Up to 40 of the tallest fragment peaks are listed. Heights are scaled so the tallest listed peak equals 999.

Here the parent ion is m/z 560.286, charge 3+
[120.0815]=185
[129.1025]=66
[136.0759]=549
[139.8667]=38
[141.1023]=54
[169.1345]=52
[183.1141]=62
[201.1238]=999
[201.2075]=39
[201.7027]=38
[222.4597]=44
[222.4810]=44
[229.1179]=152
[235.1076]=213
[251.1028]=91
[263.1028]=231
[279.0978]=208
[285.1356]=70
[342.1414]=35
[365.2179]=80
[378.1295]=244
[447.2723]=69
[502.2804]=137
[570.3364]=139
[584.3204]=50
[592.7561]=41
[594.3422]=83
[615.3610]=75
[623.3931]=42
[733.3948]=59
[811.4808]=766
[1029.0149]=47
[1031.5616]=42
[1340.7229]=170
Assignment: DLYDFDVPVIHFAK
Estimated probability: 0.90
Also possible: none
Molecular formula: C81H115N17O22
Calculated monoisotopic mass: 1677.8403 Da
Matched intensity: 82%
Bond coverage: 5 of 13
Protein: Glutaredoxin-like protein (BJF96_g4800, A0A2J8C4M2)
Location: 57-70
Order taken from the database: D1-L2, Y3-V7, P8-V9, F12-K14
Ion assignments: immonium F at 120.0815, y(1)-H2O at 129.1025, immonium Y at 136.0759, y(3)++ at 183.1141, a(2) at 201.1238, b(2) at 229.1179, int. DF-CO at 235.1076, int. YD-CO at 251.1028, int. DF at 263.1028, int. YD at 279.0978, int. HF at 285.1356, y(3) at 365.2179, int. DFD at 378.1295, int. PVIH at 447.2723, y(4) at 502.2804, int. PVIHF at 594.3422, y(5) at 615.3610, y(7) at 811.4808

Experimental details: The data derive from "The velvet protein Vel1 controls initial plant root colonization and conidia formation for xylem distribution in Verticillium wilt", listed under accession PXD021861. The sample material stems from Verticillium dahliae JR2. The sample: strain: JR2; material: mycelium; medium: potato dextrose medium; time: 72 h growth; extract: GFP-Trap affinity pull-down. Proteins were subjected to digestion with trypsin. Instrument used: Q Exactive HF. Charge deconvolution was applied to those fragments whose charge was readable.